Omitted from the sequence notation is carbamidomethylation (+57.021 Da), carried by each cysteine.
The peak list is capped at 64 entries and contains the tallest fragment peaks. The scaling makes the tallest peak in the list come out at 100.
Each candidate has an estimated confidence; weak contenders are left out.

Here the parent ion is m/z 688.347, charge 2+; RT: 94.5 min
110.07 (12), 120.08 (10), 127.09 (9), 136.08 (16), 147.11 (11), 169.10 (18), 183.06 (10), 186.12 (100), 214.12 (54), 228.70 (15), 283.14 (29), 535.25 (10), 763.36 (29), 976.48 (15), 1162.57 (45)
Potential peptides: {"NVSVNVVEDCLK": 0.90}
Molecular formula: C57H98N16O21S; Theoretical neutral mass: 1374.6813 Da; Intensity explained: 77%; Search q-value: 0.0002; Protein match: DnaJ homolog dnj-10 (dnj-10, Q8TA83); Position in protein: 182-193; Protein's organism: Caenorhabditis elegans; Neutral mass: 1374.679 Da
Annotation:
110.07 12 ?
120.08 10 ?
127.09 9 ?
136.08 16 ?
147.11 11 y1+
169.10 18 ?
183.06 10 ?
186.12 100 a2+
214.12 54 b2+
228.70 15 ?
283.14 29 b3-H2O+
535.25 10 y4+
763.36 29 y6+
976.48 15 y8+
1162.57 45 y10+

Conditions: The material is from Caenorhabditis elegans. Experimental condition: material: whole animals, neuronal proteins labelled by TurboID; genotype: pan-neuronal pkc-1(A160E) gain of function; pan-neuronal TurboID; time: young adult; extract: streptavidin-enriched proteins, total peptides. Proteins were proteolysed with trypsin. Precursors were fragmented using HCD; instrument: Q Exactive HF.